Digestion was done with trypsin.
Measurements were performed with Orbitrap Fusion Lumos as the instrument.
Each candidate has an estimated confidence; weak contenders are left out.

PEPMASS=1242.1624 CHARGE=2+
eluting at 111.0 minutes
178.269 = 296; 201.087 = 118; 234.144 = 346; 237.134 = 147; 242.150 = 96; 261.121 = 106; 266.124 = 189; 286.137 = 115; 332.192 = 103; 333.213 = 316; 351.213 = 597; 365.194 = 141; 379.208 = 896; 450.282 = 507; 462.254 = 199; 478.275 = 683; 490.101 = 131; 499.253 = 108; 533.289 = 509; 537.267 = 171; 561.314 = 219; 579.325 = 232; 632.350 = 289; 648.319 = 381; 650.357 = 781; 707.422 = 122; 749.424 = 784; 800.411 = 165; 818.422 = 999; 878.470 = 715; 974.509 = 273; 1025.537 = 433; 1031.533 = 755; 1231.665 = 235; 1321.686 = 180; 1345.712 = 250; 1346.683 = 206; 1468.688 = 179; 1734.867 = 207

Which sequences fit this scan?
LGAHVTAVEFLNSIGGVGIDAEVSK
Probability: 0.99
Other candidates: none

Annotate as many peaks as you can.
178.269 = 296 unknown; 201.087 = 118 int(AE); 234.144 = 346 y2+; 237.134 = 147 int(HV); 242.150 = 96 b3+; 261.121 = 106 unknown; 266.124 = 189 int(GAH); 286.137 = 115 int(GID); 332.192 = 103 unknown; 333.213 = 316 y3+; 351.213 = 597 a4+; 365.194 = 141 int(GAHV); 379.208 = 896 b4+; 450.282 = 507 a5+; 462.254 = 199 y4+; 478.275 = 683 b5+; 490.101 = 131 unknown; 499.253 = 108 unknown; 533.289 = 509 y5+; 537.267 = 171 unknown; 561.314 = 219 b6-H2O+; 579.325 = 232 b6+; 632.350 = 289 b7-H2O+; 648.319 = 381 y6+; 650.357 = 781 b7+; 707.422 = 122 unknown; 749.424 = 784 b8+; 800.411 = 165 y8-H2O+; 818.422 = 999 y8+; 878.470 = 715 b9+; 974.509 = 273 y10+; 1025.537 = 433 b10+; 1031.533 = 755 y11+; 1231.665 = 235 y13+; 1321.686 = 180 b13-H2O+; 1345.712 = 250 y14+; 1346.683 = 206 unknown; 1468.688 = 179 unknown; 1734.867 = 207 y17+

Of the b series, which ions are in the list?
b3, b4, b5, b6, b7, b8, b9 and b10.

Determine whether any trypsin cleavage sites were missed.
None.